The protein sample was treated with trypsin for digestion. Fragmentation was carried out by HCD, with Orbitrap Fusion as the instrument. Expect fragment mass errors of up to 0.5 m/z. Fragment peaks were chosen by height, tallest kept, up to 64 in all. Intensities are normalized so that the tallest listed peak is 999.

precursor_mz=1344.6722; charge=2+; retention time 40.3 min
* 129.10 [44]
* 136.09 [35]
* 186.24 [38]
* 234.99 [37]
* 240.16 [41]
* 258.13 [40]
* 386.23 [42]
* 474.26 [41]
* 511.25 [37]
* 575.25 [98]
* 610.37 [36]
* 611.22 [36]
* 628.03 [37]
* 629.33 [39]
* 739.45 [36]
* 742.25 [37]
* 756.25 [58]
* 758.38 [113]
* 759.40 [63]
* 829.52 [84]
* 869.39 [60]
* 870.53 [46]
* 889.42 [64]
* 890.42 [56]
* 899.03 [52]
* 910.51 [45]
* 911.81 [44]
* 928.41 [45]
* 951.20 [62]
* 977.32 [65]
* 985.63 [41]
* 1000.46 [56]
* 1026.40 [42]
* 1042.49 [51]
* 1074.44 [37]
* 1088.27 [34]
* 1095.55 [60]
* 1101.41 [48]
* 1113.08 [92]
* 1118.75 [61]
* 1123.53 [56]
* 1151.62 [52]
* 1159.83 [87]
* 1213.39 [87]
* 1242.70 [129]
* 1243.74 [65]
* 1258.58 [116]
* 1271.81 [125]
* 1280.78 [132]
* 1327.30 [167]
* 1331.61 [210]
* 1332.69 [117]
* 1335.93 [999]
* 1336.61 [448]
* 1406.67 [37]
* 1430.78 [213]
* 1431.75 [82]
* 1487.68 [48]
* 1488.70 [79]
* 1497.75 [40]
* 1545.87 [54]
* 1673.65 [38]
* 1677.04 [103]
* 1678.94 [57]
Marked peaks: y4 (474.26), y5 +T (575.25), y9 (1000.46), y12 +PSF (1331.61), y13 +V (1430.78), y14 +D (1545.87), y15 +Q (1673.65), y19++ (1095.55), y20++ +Q (1159.83), y22++ +LE (1280.78), b6 (756.25), b10 (1258.58), y1-H2O (129.10), b5-H2O (610.37), b6-NH3 (739.45), b7-H2O (869.39), b22++ or y22-H2O++ (1271.81), precursor-H2O++ (1335.93), precursor-NH3++ (1336.61), y12 isotope (1332.69), y13 isotope (1431.75)
Proposed sequence: QLEQEQMKQDVPSFRPGDTVEVK - high, 98%
PTMs: none
Calculated monoisotopic mass: 2687.3225 Da
Error: +2.7 ppm
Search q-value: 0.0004
Neutral mass: 2687.330 Da
Residues the ladder does not order: L2-E3, E5-Q6, M7-K8, P12-F14, R15-D18, V20-K23